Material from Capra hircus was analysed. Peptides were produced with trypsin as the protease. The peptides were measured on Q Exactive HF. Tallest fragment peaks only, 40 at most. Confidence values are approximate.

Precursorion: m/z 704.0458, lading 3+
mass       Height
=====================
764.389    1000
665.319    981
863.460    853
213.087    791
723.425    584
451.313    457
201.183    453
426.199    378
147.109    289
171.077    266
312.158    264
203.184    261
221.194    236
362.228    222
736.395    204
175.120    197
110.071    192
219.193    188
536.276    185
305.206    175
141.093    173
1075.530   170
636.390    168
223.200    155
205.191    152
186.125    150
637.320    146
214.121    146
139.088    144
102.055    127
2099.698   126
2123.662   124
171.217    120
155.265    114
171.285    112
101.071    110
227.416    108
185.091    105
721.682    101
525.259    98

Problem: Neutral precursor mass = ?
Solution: 2109.116 Da, calculated as (m/z − 1.00728) × 3.

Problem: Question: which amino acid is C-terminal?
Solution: That is lysine (K).

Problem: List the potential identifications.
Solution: (itraq8)-GC(pam)EVVPDVNVSGQK(itraq8) 0.90

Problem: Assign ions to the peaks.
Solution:
101.071	Q immonium
102.055	E immonium
185.091	int PD-28
213.087	int PD
362.228	b1
451.313	y1
525.259	int PDVNV
536.276	b2
636.390	y3
637.320	a3
665.319	b3
723.425	y4
736.395	a4
764.389	b4
863.460	b5
1075.530	b7

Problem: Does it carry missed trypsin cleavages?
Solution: No missed sites.

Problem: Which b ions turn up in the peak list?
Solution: b1, b2, b3, b4, b5 and b7.

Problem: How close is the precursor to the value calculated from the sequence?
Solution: From the calculated m/z, 704.0523, an error of -9.2 ppm follows.